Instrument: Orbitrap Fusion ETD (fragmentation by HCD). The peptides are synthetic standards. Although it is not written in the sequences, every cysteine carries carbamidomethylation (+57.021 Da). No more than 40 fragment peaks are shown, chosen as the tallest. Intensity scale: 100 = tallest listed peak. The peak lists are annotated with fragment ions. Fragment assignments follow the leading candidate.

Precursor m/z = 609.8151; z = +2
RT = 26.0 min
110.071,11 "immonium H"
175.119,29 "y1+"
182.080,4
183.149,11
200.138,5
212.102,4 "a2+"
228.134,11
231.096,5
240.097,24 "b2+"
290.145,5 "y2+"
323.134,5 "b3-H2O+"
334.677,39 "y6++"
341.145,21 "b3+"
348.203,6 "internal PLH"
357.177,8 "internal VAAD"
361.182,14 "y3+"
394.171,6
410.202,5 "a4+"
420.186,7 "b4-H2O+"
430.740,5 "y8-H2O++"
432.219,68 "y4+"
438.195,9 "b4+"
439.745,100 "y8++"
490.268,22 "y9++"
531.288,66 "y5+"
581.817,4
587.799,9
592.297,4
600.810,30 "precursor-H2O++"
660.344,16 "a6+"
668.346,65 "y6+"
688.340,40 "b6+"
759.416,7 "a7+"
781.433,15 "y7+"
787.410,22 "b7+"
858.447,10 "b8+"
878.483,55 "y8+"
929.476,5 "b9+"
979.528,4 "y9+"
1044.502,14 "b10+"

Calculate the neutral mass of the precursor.
Applying (m/z − 1.00728) × 2 yields 1217.616 Da.

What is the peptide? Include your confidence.
* (-17.03)-QQTPLHVAADR (confidence 0.99)